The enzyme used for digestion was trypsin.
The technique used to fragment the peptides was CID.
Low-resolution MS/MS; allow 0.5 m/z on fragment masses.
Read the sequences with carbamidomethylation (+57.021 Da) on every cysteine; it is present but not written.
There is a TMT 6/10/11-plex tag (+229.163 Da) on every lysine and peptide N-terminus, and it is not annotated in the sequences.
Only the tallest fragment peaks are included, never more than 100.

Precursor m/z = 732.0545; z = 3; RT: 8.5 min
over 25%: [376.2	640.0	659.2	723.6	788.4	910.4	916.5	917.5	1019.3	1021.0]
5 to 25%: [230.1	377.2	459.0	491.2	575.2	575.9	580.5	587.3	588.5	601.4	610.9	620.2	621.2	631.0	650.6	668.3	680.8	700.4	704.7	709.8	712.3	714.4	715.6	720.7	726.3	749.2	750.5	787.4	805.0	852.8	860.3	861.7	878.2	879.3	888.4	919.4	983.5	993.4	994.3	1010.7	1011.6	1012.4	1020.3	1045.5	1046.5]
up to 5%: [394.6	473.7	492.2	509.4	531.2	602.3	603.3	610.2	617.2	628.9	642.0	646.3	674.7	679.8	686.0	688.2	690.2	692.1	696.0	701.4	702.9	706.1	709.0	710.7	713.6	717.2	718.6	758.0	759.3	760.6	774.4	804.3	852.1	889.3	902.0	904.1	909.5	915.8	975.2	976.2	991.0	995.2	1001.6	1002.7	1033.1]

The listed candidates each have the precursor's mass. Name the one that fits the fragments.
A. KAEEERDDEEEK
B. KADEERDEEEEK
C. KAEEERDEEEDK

C = KAEEERDEEEDK. The matched b and y ions number 16 for A, 4 for B and 22 for C.

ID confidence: firm
Assigned peaks: 376.2 -> y1+; 377.2 -> y1+ isotope; 491.2 -> y2+; 492.2 -> y2+ isotope; 575.2 -> y7++; 587.3 -> b1+; 601.4 -> b6++; 620.2 -> y3+; 640.0 -> y8++; 659.2 -> b7++; 704.7 -> y9++; 714.4 -> b8-H2O++; 723.6 -> b8++; 749.2 -> y4+; 787.4 -> b3+; 788.4 -> b9++; 804.3 -> y11++; 878.2 -> y5+; 910.4 -> b11++; 916.5 -> b4+; 993.4 -> y6+; 994.3 -> y6+ isotope; 1045.5 -> b5+